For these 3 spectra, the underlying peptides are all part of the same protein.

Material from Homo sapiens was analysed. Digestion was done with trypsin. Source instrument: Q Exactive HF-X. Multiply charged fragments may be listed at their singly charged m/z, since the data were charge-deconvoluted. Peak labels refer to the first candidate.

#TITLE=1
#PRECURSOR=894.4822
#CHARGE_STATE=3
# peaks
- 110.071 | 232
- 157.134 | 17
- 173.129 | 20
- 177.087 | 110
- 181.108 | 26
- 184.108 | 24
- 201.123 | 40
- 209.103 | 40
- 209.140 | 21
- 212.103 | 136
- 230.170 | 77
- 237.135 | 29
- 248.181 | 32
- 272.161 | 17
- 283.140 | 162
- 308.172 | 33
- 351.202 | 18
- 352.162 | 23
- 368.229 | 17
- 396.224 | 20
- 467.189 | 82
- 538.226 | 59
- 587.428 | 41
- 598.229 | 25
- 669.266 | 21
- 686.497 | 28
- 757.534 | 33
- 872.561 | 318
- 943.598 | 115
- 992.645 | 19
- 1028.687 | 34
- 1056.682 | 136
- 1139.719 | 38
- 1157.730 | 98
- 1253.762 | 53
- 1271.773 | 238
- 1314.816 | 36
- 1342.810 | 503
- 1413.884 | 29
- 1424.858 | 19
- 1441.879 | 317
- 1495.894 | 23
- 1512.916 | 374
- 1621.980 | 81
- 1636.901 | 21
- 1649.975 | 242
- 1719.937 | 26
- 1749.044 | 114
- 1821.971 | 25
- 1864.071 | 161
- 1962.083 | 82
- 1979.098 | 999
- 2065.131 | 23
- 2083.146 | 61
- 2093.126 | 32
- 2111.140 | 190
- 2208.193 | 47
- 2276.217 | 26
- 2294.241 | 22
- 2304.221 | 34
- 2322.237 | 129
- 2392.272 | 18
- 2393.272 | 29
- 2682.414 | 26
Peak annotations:
  177.087 y2
  587.428 b1
  686.497 b2
  757.534 b3
  872.561 b4
  943.598 b5
  1056.682 b6
  1157.730 b7
  1271.773 b8
  1342.810 b9
  1441.879 b10
  1512.916 b11
  1649.975 b12
  1749.044 b13
  1864.071 b14
  1979.098 b15
  2392.272 b19
  272.161 y3-18
  1139.719 b7-18
  1253.762 b8-18
  1424.858 b10-17
  1495.894 b11-17
  1962.083 b15-17
  2093.126 b16-17
  2304.221 b18-17
  1028.687 a6
  1314.816 a9
  1413.884 a10
  1621.980 a12
  173.129 int(LS-28)
  181.108 int(AH-28)
  184.108 int(PN-28)
  201.123 int(LS)
  209.103 int(AH)
  209.140 int(HV-28)
  212.103 int(PN)
  237.135 int(HV)
  283.140 int(PNA)
  308.172 int(VAH)
  352.162 int(HVD)
  396.224 int(PNAL)
  467.189 int(HVDD)
  110.071 imm H
  230.170 cleaved tag
  2393.272 b19 isotope
Likeliest peptide: [TMT6plex]-K[TMT6plex]VADALTNAVAHVDDMPNALSA (0.99)

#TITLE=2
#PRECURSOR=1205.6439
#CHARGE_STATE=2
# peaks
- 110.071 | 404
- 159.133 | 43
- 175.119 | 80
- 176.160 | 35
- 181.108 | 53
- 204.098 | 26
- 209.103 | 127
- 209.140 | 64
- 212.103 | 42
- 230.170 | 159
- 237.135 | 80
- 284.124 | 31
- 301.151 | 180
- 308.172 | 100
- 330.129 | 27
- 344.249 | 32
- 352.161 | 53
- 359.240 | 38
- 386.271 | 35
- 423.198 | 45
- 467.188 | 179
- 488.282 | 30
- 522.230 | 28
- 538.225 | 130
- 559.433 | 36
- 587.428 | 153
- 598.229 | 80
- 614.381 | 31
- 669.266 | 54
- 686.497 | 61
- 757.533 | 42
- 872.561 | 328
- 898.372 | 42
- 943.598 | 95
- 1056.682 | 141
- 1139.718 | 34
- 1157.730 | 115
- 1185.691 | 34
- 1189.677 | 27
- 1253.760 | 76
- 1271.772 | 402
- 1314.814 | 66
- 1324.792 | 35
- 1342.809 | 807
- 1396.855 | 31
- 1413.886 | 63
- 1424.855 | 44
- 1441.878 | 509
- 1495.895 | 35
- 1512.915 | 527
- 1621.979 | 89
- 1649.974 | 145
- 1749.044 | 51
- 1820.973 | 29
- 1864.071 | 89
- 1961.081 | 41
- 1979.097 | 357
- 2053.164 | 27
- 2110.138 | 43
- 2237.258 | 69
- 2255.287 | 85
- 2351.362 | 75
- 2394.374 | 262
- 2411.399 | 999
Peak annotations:
  204.098 y2
  301.151 y3
  898.372 y8
  587.428 b1
  686.497 b2
  757.533 b3
  872.561 b4
  943.598 b5
  1056.682 b6
  1157.730 b7
  1271.772 b8
  1342.809 b9
  1441.878 b10
  1512.915 b11
  1649.974 b12
  1749.044 b13
  1864.071 b14
  1979.097 b15
  2110.138 b16
  284.124 y3-17
  1139.718 b7-18
  1253.760 b8-18
  1324.792 b9-18
  1424.855 b10-17
  1495.895 b11-17
  1961.081 b15-18
  559.433 a1
  1314.814 a9
  1413.886 a10
  1621.979 a12
  181.108 int(AH-28)
  209.103 int(AH)
  209.140 int(HV-28)
  212.103 int(PN)
  237.135 int(HV)
  308.172 int(VAH)
  330.129 int(VDD)
  352.161 int(HVD)
  423.198 int(AHVD)
  467.188 int(HVDD)
  110.071 imm H
  230.170 cleaved tag
Likeliest peptide: [TMT6plex]-K[TMT6plex]VADALTNAVAHVDDMPNA (0.99)

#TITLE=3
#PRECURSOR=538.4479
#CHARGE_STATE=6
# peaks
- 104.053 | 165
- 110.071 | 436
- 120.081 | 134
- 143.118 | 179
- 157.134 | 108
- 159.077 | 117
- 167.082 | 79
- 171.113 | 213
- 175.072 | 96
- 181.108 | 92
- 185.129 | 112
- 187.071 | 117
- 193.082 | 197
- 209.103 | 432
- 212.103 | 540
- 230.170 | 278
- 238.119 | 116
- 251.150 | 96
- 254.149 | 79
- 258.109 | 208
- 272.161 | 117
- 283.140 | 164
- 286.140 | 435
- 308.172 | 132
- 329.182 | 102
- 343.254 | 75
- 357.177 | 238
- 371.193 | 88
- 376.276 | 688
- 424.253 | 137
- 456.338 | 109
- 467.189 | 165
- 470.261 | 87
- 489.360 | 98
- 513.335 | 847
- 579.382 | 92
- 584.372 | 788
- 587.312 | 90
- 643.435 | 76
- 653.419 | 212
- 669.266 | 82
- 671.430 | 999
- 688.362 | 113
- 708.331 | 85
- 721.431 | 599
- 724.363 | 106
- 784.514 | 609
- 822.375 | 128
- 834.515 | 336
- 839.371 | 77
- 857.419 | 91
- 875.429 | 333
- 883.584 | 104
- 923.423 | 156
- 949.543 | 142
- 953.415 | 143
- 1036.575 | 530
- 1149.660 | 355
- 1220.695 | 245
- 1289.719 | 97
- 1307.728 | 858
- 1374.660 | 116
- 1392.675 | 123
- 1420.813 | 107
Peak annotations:
  376.276 y1
  513.335 y2
  584.372 y3
  721.431 y4
  834.515 y5
  949.543 y6
  1036.575 y7
  1149.660 y8
  1220.695 y9
  1307.728 y10
  1420.813 y11
  171.113 b2
  286.140 b3
  357.177 b4
  470.261 b5
  1392.675 b14
  1289.719 y10-18
  1374.660 b14-18
  143.118 a2
  329.182 a4
  157.134 int(AL-28)
  159.077 int(SA)
  181.108 int(AH-28)
  185.129 int(AL)
  187.071 int(AD)
  209.103 int(AH)
  212.103 int(PN)
  251.150 int(LH)
  254.149 int(ALS-18)
  258.109 int(ADA)
  272.161 int(ALS)
  283.140 int(PNA)
  308.172 int(VAH)
  371.193 int(ADAL)
  467.189 int(HVDD)
  104.053 imm M
  110.071 imm H
  230.170 cleaved tag
Likeliest peptide: VADALTNAVAHVDDMPNALSALSDLHAHK[TMT6plex] (0.99)

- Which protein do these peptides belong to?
  Hemoglobin subunit alpha (HBA1, P69905).

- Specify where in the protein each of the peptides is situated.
  KVADALTNAVAHVDDMPNA (62-80), KVADALTNAVAHVDDMPNALSA (62-83), VADALTNAVAHVDDMPNALSALSDLHAHK (63-91).

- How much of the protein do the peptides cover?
  In residues: 30 of 142, or 21%.